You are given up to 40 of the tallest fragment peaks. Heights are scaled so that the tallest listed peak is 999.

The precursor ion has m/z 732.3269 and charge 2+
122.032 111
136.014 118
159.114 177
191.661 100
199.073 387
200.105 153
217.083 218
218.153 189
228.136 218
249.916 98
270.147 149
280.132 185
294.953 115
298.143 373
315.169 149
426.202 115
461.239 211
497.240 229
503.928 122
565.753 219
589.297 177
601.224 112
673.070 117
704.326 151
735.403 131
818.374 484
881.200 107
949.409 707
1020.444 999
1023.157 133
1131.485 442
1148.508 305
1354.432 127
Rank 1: ESVQAMNDQNEAK
How sure: very strong, 99%
Formula: C57H94N18O25S | Theoretical neutral mass: 1462.6358 Da | Explained intensity: 75% | Cleavages seen: 9 of 12 | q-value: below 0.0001 | Source protein: LOW QUALITY PROTEIN: baculoviral IAP repeat-containing protein 6-like (LOC113492500, A0A7E5VBV7) | Residues: 467-479 | Residues whose order the peaks leave open: E1-S2, N10-E11, A12-K13
Marked peaks:
* 1020.444 = y9
* 949.409 = y8
* 818.374 = y7
* 1131.485 = y10-NH3
* 199.073 = b2-H2O
* 298.143 = b3-H2O
* 1148.508 = y10
* 497.240 = b5-H2O
* 565.753 = y10-H2O^2
* 217.083 = b2
* 228.136 = VQ internal
* 461.239 = y4
* 218.153 = y2
* 589.297 = y5
* 200.105 = QA internal
* 704.326 = y6
* 315.169 = SVQ internal
* 426.202 = b4-H2O

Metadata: The sample was sourced from Trichoplusia ni. Sample conditions: strain: High Five cells; material: purified recombinant human UBR4/KCMF1/CALM1 complex with copurified insect proteins; extract: HisTrap affinity and size-exclusion purification. The digesting enzyme was trypsin. Instrument: Orbitrap Exploris 480, HCD.